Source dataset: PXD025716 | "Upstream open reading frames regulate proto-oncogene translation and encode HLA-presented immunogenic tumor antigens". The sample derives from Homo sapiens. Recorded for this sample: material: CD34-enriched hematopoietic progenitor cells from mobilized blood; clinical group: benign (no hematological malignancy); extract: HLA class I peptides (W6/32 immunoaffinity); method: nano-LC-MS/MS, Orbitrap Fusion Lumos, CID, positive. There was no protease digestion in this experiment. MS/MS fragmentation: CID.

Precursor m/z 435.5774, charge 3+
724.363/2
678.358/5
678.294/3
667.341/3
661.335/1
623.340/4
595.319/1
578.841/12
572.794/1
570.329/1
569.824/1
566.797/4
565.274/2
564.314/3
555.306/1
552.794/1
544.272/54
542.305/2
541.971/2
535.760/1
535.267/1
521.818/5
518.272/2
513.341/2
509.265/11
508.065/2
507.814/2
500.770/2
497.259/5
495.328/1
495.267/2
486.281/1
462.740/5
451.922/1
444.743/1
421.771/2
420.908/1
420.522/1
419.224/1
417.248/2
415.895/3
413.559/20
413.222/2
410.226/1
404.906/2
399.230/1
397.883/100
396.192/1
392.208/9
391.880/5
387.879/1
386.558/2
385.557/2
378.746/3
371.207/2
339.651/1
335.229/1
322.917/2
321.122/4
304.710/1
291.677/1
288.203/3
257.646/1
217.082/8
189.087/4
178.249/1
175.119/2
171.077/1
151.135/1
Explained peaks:
288.203 y2
417.248 y3
564.314 y4
678.358 y5
257.646 b4(2+)
371.207 b6(2+)
444.743 b7(2+)
509.265 b8(2+)
661.335 y5-17
410.226 b3-17
497.259 b4-17
Best match: RRNSINFERL
Confidence: highly likely
Modifications: none | Elemental formula: C55H93N21O16 | Calculated monoisotopic mass: 1303.7109 Da | Error: -0.4 ppm | Bonds covered: 5 of 9 | Protein's organism: Homo sapiens | Neutral mass: 1303.710 Da